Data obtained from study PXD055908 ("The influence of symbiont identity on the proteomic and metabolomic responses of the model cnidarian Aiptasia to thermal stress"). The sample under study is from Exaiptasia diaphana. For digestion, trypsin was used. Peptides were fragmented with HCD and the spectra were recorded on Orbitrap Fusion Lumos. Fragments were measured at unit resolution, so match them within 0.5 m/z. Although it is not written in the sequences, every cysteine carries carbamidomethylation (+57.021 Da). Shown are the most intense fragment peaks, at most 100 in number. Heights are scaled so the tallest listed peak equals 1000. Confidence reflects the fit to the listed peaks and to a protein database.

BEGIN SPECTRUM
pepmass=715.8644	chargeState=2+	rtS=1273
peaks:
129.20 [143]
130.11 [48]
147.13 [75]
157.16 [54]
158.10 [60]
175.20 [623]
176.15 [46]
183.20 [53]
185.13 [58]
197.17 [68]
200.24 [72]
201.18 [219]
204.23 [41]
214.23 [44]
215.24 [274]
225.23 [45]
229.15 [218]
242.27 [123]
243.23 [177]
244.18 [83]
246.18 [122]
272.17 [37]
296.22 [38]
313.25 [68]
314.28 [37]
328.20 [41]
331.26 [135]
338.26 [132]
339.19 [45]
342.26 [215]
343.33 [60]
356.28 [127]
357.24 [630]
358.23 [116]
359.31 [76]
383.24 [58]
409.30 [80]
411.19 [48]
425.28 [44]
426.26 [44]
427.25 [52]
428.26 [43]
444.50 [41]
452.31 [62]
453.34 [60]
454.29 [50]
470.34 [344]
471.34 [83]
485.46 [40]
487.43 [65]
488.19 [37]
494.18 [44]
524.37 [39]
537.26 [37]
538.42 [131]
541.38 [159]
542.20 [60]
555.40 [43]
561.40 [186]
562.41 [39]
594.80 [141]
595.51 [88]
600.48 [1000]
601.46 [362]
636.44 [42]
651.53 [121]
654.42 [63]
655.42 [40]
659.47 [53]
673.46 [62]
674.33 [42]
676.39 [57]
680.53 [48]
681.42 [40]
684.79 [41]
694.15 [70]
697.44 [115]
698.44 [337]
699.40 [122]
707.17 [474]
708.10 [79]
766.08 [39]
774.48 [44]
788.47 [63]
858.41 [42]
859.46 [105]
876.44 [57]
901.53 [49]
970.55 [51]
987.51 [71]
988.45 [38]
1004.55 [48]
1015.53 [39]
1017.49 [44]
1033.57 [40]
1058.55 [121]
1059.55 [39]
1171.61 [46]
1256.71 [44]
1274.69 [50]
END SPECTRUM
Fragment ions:
| m/z | ion |
|---|---|
| 175.20 | y1 |
| 331.26 | y2 |
| 561.40 | y4 |
| 676.39 | y5 |
| 876.44 | y7 |
| 1004.55 | y8 |
| 594.80 | y10++ |
| 651.53 | y11++ |
| 243.23 | b2 |
| 356.28 | b3 |
| 427.25 | b4 |
| 555.40 | b5 |
| 1256.71 | b11 |
| 157.16 | y1-H2O |
| 313.25 | y2-H2O |
| 659.47 | y5-NH3 |
| 788.47 | y6-NH3 |
| 858.41 | y7-H2O |
| 859.46 | y7-NH3 |
| 987.51 | y8-NH3 |
| 1058.55 | y9-NH3 |
| 1171.61 | y10-NH3 |
| 225.23 | b2-H2O |
| 338.26 | b3-H2O |
| 409.30 | b4-H2O |
| 215.24 | a2 |
| 328.20 | a3 |
| 538.42 | b5-NH3 or y9++ |
| 707.17 | parent-H2O++ |
| 562.41 | y4 isotope |
| 988.45 | y8-NH3 isotope |
| 1059.55 | y9-NH3 isotope |
Candidate: EILAQAEDTERR
Posterior probability: 99%
Could also be: -
Modifications: none
Elemental formula: C58H99N19O23
Precursor error: -1.3 ppm
Explained intensity: 35%
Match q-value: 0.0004
Species: Exaiptasia diaphana
Residues the ladder does not order: A6-E7, T9-E10